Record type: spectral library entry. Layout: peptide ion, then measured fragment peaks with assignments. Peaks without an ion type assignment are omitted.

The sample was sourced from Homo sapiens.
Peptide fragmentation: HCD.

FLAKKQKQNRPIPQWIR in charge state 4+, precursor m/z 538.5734
101.0715 10 immonium Q
120.0812 100 immonium F
175.1194 13 y1
233.1652 44 a2
261.1603 10 b2
350.2000 5 y5++
474.2867 7 y3
564.6672 9 y13+++
607.3652 18 y14+++
631.0429 62 y15+++
654.3750 10 y10++
668.7395 24 y16+++
699.3970 7 y5
718.4204 10 y11++
782.4488 18 y12++
846.4947 20 y13++
Probability: 99%

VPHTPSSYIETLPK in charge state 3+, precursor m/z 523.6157
102.0556 3 immonium E
110.0718 7 immonium H
129.1026 11 y1-H2O
130.0867 5 y1-NH3
136.0760 78 immonium Y
147.1130 12 y1
169.1338 3 a2
187.1444 3 internal TL-CO
215.1395 5 internal TL
223.1081 8 internal SY-CO
226.1553 15 y2-H2O
235.1194 20 internal PH
239.1141 16 internal HT
243.1343 7 internal IE
244.1660 100 y2
249.1600 8 internal YI-CO
251.1029 3 internal SY
277.1551 2 internal YI
326.1715 8 internal IET-H2O
334.1882 5 b3
336.1673 10 internal PHT
344.1819 9 internal IET
350.7161 4 y6++
357.2503 10 y3
435.2368 14 b4
458.2979 22 y4
520.2497 3 internal PHTPS
569.3304 14 y5-H2O
587.3406 59 y5
601.3107 3 b6-H2O
607.2840 3 internal PHTPSS
619.3185 4 b6
678.3560 2 a7
688.3420 20 b7-H2O
700.4249 38 y6
706.3523 14 b7
841.4197 5 a8
851.4061 15 b8-H2O
863.4886 4 y7
869.4160 20 b8
982.4983 2 b9
Probability: 99%

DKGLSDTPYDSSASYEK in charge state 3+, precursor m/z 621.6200
102.0554 50 immonium E
129.1024 100 y1-H2O
130.0863 27 y1-NH3
136.0760 100 immonium Y
143.1180 25 internal GL-CO
147.1129 48 y1
171.1127 19 internal GL
173.1292 8 internal LS-CO
199.1079 9 b4-NH3++
201.1236 22 internal LS
203.0662 10 internal SD
223.1077 8 internal SY-CO
226.1184 8 b2-H2O
244.1303 9 b2
251.1023 9 internal SY
258.1441 20 y2-H2O
276.1551 22 y2
290.1468 10 y5-H2O++
350.1727 7 b7-H2O++
376.1494 32 internal PYD
414.2336 8 b4
439.2176 7 y3
526.2495 25 y4
573.7495 26 y10++
597.2858 22 y5
616.2959 25 b6
684.3157 24 y6
699.3308 37 b7-H2O
717.3451 48 b7
771.3512 45 y7
886.3779 66 y8
1049.4349 31 y9
1092.4956 7 b10
1146.4788 8 y10
Probability: 99%